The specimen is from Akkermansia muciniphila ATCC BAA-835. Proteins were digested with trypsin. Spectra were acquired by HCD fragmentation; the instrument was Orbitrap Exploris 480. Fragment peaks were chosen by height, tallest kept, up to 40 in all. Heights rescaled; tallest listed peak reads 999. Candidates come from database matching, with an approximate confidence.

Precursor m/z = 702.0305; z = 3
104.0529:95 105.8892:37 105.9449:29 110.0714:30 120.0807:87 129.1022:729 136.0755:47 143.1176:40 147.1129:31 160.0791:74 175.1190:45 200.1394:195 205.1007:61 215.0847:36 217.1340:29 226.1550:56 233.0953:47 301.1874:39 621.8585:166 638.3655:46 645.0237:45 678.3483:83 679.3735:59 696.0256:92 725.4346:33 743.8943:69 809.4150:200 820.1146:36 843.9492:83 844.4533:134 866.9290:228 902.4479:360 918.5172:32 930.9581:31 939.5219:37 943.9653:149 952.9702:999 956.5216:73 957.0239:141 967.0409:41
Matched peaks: {"y16²⁺": 952.9702, "y15²⁺": 902.4479, "y14²⁺": 866.9290, "y13²⁺": 809.4150, "b2": 200.1394, "y10²⁺": 621.8585, "y16-H2O²⁺": 943.9653, "Imm-M": 104.0529, "p-H2O³⁺": 696.0256, "y17³⁺": 678.3483, "y12²⁺": 743.8943, "y11²⁺": 679.3735, "y1": 175.1190, "b3": 301.1874}
Best candidate: AKTADMEDVMQRVINNLR (confidence 90%)
Calculated mass: 2103.0565 Da; Error: +6.3 ppm; Share of listed intensity explained: 57%; Bonds covered: 9 of 17; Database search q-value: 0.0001; Protein: Phosphoenolpyruvate-protein phosphotransferase (Amuc_1756, B2UML8); Residues: 136-153; Species: Akkermansia muciniphila; Precursor neutral mass: 2103.070 Da; Residues the ladder does not order: V9-L17